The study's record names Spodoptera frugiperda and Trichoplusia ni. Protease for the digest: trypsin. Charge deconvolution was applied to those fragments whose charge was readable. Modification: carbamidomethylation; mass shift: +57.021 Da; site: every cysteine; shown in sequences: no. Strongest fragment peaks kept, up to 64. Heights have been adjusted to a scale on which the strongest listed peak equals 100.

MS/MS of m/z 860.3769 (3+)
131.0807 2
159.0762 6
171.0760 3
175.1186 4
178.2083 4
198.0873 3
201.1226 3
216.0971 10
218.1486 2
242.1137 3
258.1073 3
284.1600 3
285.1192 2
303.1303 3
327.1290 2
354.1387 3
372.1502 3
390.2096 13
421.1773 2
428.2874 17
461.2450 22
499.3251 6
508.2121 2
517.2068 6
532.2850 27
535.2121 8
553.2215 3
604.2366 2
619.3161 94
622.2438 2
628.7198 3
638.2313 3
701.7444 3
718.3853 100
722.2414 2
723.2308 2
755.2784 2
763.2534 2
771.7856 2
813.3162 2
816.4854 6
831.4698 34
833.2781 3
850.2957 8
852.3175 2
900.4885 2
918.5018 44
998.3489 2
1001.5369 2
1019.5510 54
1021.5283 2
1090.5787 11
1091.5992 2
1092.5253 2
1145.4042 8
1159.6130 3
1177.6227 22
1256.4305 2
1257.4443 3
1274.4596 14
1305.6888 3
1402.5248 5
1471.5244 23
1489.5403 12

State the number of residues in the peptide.
25 residues.

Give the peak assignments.
a2 (131.0807); b2 (159.0762); y1 (175.1186); b3-H2O (198.0873); int(SL) (201.1226); b3 (216.0971); int(EQ) (258.1073); b4-H2O (285.1192); b4 (303.1303); b5-H2O (372.1502); y3 (390.2096); y4 (461.2450); y5 (532.2850); b6-H2O (535.2121); b6 (553.2215); y6 (619.3161); b7-H2O (622.2438); y7 (718.3853); b8 (755.2784); y8 (831.4698); y9-H2O (900.4885); y9 (918.5018); b10-H2O (998.3489); y10-H2O (1001.5369); y10 (1019.5510); y11 (1090.5787); b11 (1145.4042); y12-H2O (1159.6130); y12 (1177.6227); b12-H2O (1256.4305); b12-NH3 (1257.4443); b12 (1274.4596); y13 (1305.6888); b13 (1402.5248); b14-H2O (1471.5244); b14 (1489.5403)

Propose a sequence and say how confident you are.
TGGSSYSDNM[Oxidation]EEQSATSLVSAASQR [very strong, 99%]